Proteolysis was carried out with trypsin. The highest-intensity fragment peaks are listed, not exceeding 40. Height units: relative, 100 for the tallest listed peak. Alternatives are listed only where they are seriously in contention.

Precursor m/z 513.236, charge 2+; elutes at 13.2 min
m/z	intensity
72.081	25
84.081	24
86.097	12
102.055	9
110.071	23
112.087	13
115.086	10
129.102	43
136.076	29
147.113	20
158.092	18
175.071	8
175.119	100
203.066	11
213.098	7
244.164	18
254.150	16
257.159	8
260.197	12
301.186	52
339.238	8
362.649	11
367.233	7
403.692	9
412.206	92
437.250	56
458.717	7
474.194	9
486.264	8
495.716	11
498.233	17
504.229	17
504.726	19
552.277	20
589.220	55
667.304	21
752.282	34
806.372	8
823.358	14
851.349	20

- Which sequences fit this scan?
  - SDRDDYVR (prob. 99%)

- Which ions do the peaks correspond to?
  72.081: V immonium | 112.087: R-NH3 immonium | 136.076: Y immonium | 158.092: y1-NH3+ | 175.071: a2+ | 175.119: y1+ | 203.066: b2+ | 257.159: y2-NH3+ | 403.692: y6-NH3++ | 412.206: y6++ | 437.250: y3+ | 474.194: b4+ | 504.229: p-H2O++ | 504.726: p-NH3++ | 552.277: y4+ | 589.220: b5+ | 667.304: y5+ | 752.282: b6+ | 806.372: y6-NH3+ | 823.358: a7+ | 851.349: b7+

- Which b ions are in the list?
  b2, b4, b5, b6 and b7.

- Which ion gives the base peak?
  m/z 175.119 represents y1+, namely the last residue (R), charge 1+.

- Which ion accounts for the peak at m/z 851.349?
  m/z 851.349 represents b7+, namely the first 7 residues (SDRDDYV), charge 1+.

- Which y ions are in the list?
  y1, y3, y4, y5 and y6.